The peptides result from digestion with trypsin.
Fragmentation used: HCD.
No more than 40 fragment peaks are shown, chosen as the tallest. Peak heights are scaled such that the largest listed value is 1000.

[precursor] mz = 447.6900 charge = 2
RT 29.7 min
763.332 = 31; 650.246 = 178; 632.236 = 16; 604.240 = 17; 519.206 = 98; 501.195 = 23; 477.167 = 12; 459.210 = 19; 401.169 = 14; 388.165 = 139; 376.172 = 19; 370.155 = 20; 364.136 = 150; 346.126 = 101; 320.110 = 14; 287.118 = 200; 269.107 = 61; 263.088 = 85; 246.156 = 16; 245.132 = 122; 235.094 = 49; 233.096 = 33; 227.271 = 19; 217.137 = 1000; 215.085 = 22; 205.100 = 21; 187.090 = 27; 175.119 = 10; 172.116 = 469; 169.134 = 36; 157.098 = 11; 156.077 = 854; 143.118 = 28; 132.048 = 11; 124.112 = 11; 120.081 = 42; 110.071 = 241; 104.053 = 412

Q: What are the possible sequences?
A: MIMMTMH
Posterior probability: 99%

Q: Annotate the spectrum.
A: 217.137 a2, 156.077 y1, 104.053 Imm-M, 110.071 Imm-H, 287.118 y2, 650.246 y5, 364.136 MMT internal, 388.165 y3, 245.132 b2, 346.126 MMT-H2O internal, 519.206 y4, 263.088 MM internal, 269.107 y2-H2O, 235.094 MM-CO internal, 233.096 MT internal, 763.332 y6, 501.195 y4-H2O, 215.085 MT-H2O internal, 205.100 MT-CO internal, 370.155 y3-H2O, 376.172 b3, 632.236 y5-H2O